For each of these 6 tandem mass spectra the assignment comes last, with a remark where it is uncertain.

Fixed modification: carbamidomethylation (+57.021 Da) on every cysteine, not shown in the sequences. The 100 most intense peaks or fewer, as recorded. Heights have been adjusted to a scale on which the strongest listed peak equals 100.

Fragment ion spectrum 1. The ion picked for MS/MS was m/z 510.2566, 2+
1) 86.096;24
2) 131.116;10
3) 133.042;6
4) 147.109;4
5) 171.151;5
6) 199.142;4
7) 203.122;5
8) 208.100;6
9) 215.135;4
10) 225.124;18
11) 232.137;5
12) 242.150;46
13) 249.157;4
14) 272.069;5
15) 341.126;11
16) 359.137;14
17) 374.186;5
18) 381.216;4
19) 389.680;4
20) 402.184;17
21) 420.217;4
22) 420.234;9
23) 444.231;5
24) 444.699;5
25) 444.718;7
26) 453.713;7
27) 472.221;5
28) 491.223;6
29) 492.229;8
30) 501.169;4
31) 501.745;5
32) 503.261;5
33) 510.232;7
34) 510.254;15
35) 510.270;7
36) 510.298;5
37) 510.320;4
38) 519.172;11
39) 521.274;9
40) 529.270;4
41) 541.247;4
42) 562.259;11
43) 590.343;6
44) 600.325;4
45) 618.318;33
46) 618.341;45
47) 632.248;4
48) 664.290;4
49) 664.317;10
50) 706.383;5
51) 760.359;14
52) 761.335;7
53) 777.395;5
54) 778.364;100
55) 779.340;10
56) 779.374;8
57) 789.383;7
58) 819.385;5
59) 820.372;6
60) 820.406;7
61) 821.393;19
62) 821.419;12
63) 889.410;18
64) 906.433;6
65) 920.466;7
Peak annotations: y3 +CIK (420.234) | y4 +T (521.274) | y5 +P (618.318) | y6 +C (778.364) | y6²⁺ (389.680) | y7 +Q (906.433) | y7²⁺ (453.713) | b2 +LQ (242.150) | b3 +C (402.184) | y4-H2O (503.261) | y5-H2O (600.325) | y6-H2O (760.359) | y6-NH3 (761.335) | y7-H2O²⁺ (444.699) | b2-NH3 (225.124) | a3 (374.186) | parent-NH3²⁺ (501.745) | parent²⁺ (510.254) | internal CPT-H2O (341.126) | internal CPT (359.137) | internal PTCI (472.221) | internal CPTC (519.172) | immonium L/I (86.096) | immonium C(cam) (133.042) | y6+i (779.374)
Potential peptides:
* LQCPTCIK (confidence 0.70)

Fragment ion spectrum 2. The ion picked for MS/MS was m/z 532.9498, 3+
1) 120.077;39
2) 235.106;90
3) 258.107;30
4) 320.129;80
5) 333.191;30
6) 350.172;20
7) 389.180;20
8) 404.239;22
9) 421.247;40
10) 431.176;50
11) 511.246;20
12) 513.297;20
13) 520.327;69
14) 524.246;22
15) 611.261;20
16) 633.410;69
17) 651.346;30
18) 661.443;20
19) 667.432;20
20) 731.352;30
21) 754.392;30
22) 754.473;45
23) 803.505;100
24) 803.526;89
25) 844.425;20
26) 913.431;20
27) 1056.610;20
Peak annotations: nothing assigned
Potential peptides: no reliable match

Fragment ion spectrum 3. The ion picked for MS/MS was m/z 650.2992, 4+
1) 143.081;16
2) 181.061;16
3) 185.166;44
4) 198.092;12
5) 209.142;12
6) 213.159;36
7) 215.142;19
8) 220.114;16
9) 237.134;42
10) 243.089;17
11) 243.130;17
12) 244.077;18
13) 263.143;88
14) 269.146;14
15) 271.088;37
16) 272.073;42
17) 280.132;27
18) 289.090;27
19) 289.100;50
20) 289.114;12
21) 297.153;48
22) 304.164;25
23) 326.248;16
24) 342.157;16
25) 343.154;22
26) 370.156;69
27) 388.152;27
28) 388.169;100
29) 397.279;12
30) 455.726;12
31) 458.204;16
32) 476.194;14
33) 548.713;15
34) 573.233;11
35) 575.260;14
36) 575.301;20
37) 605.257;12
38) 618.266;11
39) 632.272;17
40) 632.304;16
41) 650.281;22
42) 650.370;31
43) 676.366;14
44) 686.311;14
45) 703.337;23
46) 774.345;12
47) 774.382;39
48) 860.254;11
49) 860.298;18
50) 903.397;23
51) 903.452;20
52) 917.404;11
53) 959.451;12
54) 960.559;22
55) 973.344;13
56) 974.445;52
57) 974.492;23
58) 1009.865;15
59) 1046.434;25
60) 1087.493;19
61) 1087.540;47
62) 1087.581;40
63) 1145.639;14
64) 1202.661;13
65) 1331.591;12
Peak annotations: nothing assigned
Potential peptides: no confident match

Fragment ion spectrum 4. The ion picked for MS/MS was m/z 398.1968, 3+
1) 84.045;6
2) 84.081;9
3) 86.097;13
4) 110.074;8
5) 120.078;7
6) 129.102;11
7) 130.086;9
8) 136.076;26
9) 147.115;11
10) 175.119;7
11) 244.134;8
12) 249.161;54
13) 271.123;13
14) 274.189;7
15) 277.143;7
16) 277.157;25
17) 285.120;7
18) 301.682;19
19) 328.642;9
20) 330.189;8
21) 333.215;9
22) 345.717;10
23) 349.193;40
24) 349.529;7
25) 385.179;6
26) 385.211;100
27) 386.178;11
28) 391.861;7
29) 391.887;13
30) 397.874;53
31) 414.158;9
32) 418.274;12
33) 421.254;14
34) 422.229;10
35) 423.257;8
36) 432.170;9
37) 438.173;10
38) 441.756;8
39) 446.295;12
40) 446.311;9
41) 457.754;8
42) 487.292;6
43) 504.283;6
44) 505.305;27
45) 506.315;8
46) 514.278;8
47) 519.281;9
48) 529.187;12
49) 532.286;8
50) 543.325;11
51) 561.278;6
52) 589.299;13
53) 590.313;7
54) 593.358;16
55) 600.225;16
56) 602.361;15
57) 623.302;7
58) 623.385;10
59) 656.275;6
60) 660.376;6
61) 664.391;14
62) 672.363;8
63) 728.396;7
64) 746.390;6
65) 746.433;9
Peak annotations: y1 +K (147.115) | y3 +SV (333.215) | y4 +L (446.295) | y5 +F (593.358) | y6 +A (664.391) | b5 (529.187) | b6 +A (600.225) | y1-H2O (129.102) | y1-NH3 (130.086) | immonium K-NH3 (84.081) | immonium L/I (86.097) | immonium H (110.074) | immonium F (120.078)
Potential peptides:
* HSSGCAFLSVK (confidence 0.65)

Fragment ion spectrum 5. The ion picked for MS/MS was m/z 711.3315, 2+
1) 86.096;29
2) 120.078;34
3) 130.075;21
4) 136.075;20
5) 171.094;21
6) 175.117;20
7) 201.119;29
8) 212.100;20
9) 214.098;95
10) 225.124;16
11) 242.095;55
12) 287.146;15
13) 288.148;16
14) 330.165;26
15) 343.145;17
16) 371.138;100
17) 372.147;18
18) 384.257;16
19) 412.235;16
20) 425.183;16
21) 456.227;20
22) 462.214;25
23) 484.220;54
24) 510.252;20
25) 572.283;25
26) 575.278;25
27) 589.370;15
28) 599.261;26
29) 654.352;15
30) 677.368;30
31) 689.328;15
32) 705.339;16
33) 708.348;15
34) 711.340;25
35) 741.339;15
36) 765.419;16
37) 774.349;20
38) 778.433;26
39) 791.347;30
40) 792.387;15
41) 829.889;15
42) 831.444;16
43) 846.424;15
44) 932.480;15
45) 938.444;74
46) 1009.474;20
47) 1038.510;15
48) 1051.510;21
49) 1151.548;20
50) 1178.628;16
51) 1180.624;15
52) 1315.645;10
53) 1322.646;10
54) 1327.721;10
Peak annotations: nothing assigned
Potential peptides: unknown

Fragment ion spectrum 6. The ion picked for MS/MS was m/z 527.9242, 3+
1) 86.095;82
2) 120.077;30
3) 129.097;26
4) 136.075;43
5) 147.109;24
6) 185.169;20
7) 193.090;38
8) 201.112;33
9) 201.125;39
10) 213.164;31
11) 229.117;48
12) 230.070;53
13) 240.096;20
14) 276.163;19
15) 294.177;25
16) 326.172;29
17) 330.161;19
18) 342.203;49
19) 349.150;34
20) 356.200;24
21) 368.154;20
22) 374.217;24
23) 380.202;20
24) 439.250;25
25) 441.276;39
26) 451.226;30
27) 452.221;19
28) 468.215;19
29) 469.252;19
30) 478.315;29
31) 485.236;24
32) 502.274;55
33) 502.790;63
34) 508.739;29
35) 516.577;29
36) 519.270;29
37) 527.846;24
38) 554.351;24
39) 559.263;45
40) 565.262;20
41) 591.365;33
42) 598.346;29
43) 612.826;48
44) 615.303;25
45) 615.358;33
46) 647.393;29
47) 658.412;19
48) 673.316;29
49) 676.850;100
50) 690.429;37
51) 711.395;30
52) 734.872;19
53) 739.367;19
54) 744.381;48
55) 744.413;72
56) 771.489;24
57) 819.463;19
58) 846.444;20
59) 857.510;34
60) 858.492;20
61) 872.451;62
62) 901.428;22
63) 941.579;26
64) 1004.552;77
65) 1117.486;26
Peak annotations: nothing assigned
Potential peptides: none found

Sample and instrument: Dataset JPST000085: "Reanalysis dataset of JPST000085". The sample material stems from Homo sapiens. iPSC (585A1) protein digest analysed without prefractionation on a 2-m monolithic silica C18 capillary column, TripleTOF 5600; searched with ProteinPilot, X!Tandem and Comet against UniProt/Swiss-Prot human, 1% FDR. Proteins were proteolysed with trypsin. The peptides were measured on TripleTOF 5600.